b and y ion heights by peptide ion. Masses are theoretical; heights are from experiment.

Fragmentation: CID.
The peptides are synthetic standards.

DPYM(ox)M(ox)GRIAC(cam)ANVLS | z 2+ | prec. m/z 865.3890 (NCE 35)
432.245 <3> [y4]
442.175 <1> [b7^2]
503.282 <1> [y5]
523.186 <8> [b4]
534.236 <6> [b9^2]
604.300 <10> [y11^2]
614.251 <3> [b10^2]
649.770 <21> [b11^2]
663.313 <10> [y6]
670.221 <3> [b5]
677.817 <6> [y12^2]
706.791 <19> [b12^2]
727.243 <6> [b6]
734.350 <11> [y7]
756.326 <90> [b13^2]
759.349 <43> [y13^2]
807.875 <19> [y14^2]
812.868 <71> [b14^2]
847.434 <100> [y8]
883.344 <3> [b7]
996.428 <8> [b8]
1003.535 <1> [y9]
1060.557 <6> [y10]
1067.465 <12> [b9]
1207.592 <3> [y11]
1227.495 <7> [b10]
1298.533 <8> [b11]
1412.576 <3> [b12]
1511.644 <3> [b13]

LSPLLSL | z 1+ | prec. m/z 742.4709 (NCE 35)
298.176 <3> [b3]
332.218 <1> [y3]
411.260 <18> [b4]
524.344 <63> [b5]
542.355 <100> [y5]
611.376 <37> [b6]
629.387 <2> [y6]

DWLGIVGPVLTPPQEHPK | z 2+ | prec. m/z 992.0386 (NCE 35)
302.114 <2> [b2]
381.224 <3> [y3]
415.198 <4> [b3]
472.219 <11> [b4]
510.267 <1> [y4]
523.785 <4> [y9^2]
573.319 <2> [y10^2]
585.303 <16> [b5]
621.846 <5> [y11^2]
638.326 <3> [y5]
650.356 <6> [y12^2]
684.372 <15> [b6]
699.891 <5> [y13^2]
735.378 <3> [y6]
741.393 <18> [b7]
756.433 <6> [y14^2]
784.943 <19> [y15^2]
832.431 <100> [y7]
838.446 <4> [b8]
841.485 <12> [y16^2]
870.459 <7> [b16^2]
918.986 <11> [b17^2]
933.479 <35> [y8]
934.525 <41> [y17^2]
937.514 <18> [b9]
1046.563 <17> [y9]
1050.598 <9> [b10]
1145.631 <4> [y10]
1151.646 <25> [b11]
1242.684 <62> [y11]
1299.706 <93> [y12]
1345.751 <2> [b13]
1398.774 <42> [y13]
1473.810 <2> [b14]
1511.858 <1> [y14]
1568.880 <6> [y15]
1602.853 <3> [b15]
1739.911 <7> [b16]
1836.964 <2> [b17]

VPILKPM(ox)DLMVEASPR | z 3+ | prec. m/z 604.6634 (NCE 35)
197.128 <4> [b2]
272.172 <4> [y2]
310.213 <4> [b3]
324.726 <2> [b6^2]
329.680 <6> [y6^2]
359.204 <12> [y3]
395.200 <6> [y7^2]
423.297 <4> [b4]
430.241 <31> [y4]
455.757 <4> [b8^2]
512.299 <17> [b9^2]
551.392 <4> [b5]
559.283 <58> [y5]
577.819 <48> [b10^2]
582.773 <4> [y10^2]
627.353 <21> [b11^2]
631.299 <8> [y11^2]
658.352 <48> [y6]
691.875 <19> [b12^2]
695.347 <15> [y12^2]
727.393 <8> [b13^2]
751.889 <44> [y13^2]
770.909 <4> [b14^2]
789.392 <21> [y7]
795.480 <2> [b7]
808.431 <100> [y14^2]
856.957 <38> [y15^2]
902.476 <4> [y8]
910.507 <2> [b8]
1023.591 <6> [b9]
1154.631 <8> [b10]

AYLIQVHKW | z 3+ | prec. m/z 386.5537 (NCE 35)
235.108 <11> [b2]
348.192 <2> [b3]
349.193 <2> [y5^2]
405.735 <14> [y6^2]
462.277 <100> [y7^2]
543.808 <7> [y8^2]

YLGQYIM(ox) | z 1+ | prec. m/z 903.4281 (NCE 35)
277.155 <7> [b2]
279.137 <6> [y2]
334.176 <3> [b3]
442.201 <29> [y3]
462.235 <36> [b4]
570.259 <6> [y4]
625.298 <62> [b5]
627.281 <38> [y5]
738.382 <100> [b6]
740.365 <3> [y6]

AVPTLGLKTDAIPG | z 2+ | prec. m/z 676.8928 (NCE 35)
482.297 <2> [b5]
534.308 <2> [b11^2]
590.850 <17> [b12^2]
591.840 <15> [y12^2]
639.377 <2> [b13^2]
641.374 <2> [y13^2]
652.403 <3> [b7]
701.383 <2> [y7]
814.467 <1> [y8]
871.488 <3> [y9]
1067.609 <3> [b11]
1180.694 <100> [b12]
1182.673 <4> [y12]

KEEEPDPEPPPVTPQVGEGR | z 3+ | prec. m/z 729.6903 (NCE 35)
371.696 <3> [y7^2]
422.220 <2> [y8^2]
516.230 <1> [b4]
517.273 <1> [y5]
526.233 <2> [b9^2]
568.807 <8> [y11^2]
574.759 <4> [b10^2]
617.333 <100> [y12^2]
672.820 <3> [b12^2]
742.384 <5> [y7]
836.420 <1> [y16^2]
843.432 <2> [y8]
885.433 <1> [b16^2]
954.405 <41> [b8]
1039.553 <3> [y10]
1051.458 <2> [b9]
1136.606 <2> [y11]
1445.679 <1> [b13]

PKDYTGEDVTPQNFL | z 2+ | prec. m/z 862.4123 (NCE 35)
279.170 <1> [y2]
341.182 <3> [b3]
393.213 <2> [y3]
503.230 <2> [b9^2]
504.245 <5> [b4]
521.272 <2> [y4]
602.280 <5> [b11^2]
605.293 <5> [b5]
618.325 <70> [y5]
662.314 <2> [b6]
666.309 <3> [b12^2]
719.372 <30> [y6]
723.331 <15> [b13^2]
791.357 <18> [b7]
796.865 <39> [b14^2]
813.886 <2> [y14^2]
818.441 <5> [y7]
906.384 <15> [b8]
933.468 <3> [y8]
1005.452 <48> [b9]
1062.510 <4> [y9]
1106.500 <100> [b10]
1119.532 <4> [y10]
1203.553 <2> [b11]
1220.579 <4> [y11]
1331.611 <8> [b12]
1383.643 <1> [y12]
1445.654 <3> [b13]

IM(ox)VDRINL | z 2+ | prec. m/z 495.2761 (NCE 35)
246.145 <7> [y2]
261.127 <23> [b2]
359.229 <4> [y3]
360.195 <9> [b3]
372.707 <2> [b6^2]
429.729 <52> [b7^2]
438.734 <19> [y7^2]
475.222 <5> [b4]
515.330 <4> [y4]
630.357 <22> [y5]
631.323 <11> [b5]
729.425 <100> [y6]
744.407 <20> [b6]
858.450 <5> [b7]
876.461 <8> [y7]